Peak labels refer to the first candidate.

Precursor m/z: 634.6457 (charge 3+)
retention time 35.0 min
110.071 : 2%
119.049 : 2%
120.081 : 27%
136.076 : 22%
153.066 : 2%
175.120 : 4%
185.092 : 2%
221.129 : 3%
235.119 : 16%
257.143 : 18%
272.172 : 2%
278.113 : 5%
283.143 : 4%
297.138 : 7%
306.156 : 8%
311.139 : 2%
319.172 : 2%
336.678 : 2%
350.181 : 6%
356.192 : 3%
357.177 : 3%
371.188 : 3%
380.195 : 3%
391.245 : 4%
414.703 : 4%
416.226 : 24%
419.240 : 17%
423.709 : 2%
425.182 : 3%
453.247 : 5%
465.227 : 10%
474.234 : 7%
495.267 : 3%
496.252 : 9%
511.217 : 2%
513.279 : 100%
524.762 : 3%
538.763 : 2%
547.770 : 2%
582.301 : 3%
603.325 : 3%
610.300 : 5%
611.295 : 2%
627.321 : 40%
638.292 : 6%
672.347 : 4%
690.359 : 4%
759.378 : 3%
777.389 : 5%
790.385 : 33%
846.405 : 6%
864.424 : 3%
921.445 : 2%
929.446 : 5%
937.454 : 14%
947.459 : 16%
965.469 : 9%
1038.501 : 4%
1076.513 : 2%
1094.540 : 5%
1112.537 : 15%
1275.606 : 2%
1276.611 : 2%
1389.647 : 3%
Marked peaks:
mz,ion
175.120,y1 +R
319.172,y3 +SG
416.226,y4 +P
513.279,y5 +P
257.143,y5 2+
627.321,y6 +N
790.385,y7 +Y
937.454,y8 +F
1038.501,y9 +T
235.119,b2 +PH
306.156,b3 +A
419.240,b4 +L
603.325,b6 +PS
690.359,b7 +S
777.389,b8 +S
864.424,b9 +S
965.469,b10 +T
1112.537,b11 +F
1275.606,b12 +Y
1389.647,b13 +N
495.267,y5-H2O
496.252,y5-NH3
610.300,y6-NH3
672.347,b7-H2O
336.678,b7-H2O 2+
759.378,b8-H2O
380.195,b8-H2O 2+
846.405,b9-H2O
423.709,b9-H2O 2+
947.459,b10-H2O
474.234,b10-H2O 2+
547.770,b11-H2O 2+
391.245,a4
185.092,PS internal
278.113,YN internal
283.143,FY-CO internal
311.139,FY internal
425.182,FYN internal
110.071,H immonium
120.081,F immonium
136.076,Y immonium
1276.611,b12 M+1
Ranking:
* PHALPSSSSTFYNPPSGR, 0.99
Elemental formula: C84H124N24O27; Species: Homo sapiens; Order not shown by the fragments: P1-H2, P5-S6, S16-G17

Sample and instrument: Organism of origin: Homo sapiens. The proteins had been digested by trypsin. Which fragmentation method? HCD.